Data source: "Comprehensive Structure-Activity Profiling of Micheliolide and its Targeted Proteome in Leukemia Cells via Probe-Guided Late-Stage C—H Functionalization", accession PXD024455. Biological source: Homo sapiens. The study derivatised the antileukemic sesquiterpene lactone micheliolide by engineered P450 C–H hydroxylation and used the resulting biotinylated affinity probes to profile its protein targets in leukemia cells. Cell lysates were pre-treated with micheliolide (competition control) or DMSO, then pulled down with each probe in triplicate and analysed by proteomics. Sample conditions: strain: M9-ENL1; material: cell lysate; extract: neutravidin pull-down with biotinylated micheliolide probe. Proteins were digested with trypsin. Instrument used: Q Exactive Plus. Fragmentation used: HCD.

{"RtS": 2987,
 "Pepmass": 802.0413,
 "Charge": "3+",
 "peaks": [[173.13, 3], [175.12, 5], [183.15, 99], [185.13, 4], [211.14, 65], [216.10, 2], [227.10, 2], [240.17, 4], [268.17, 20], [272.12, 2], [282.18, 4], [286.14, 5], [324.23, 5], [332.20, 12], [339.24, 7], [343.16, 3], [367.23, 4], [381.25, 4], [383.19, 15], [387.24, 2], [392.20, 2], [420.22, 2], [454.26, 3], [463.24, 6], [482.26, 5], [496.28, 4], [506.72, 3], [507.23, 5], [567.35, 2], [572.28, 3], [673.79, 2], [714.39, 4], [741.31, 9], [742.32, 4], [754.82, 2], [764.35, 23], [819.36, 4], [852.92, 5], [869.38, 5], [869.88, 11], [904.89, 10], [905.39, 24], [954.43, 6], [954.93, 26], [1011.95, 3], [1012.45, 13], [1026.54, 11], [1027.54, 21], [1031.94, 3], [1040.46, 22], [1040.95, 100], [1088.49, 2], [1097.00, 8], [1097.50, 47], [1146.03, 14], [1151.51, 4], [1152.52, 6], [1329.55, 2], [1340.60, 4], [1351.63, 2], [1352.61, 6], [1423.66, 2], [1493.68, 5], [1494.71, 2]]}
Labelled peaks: 175.12: y1 +R | 741.31: y6 | 1012.45: y8 +RD | 506.72: y8²⁺ | 754.82: y12²⁺ | 819.36: y13²⁺ +Q(deam) | 869.88: y14²⁺ +T | 905.39: y15²⁺ +A | 954.93: y16²⁺ +V | 1040.95: y18²⁺ +GD | 1097.50: y19²⁺ +I | 1146.03: y20²⁺ +P | 764.35: y20³⁺ | 211.14: b2 +LP | 324.23: b3 +I | 381.25: b4 +G | 496.28: b5 +D | 1031.94: y18-H2O²⁺ | 1088.49: y19-H2O²⁺ | 183.15: a2 | 268.17: int. PIG | 272.12: int. GDV | 286.14: int. IGD | 343.16: int. GDVA | 383.19: int. PIGD | 482.26: int. PIGDV
Leading candidate: LPIGDVATQ(deam)YFADRDMFC(cam)AGR
Estimated confidence: 0.70
Runners-up: LPIGDVATQYFADRDMFC(cam)AGR picked at isotope +1, probability 0.05
Deamidation and a 13C precursor both add about 1 Da.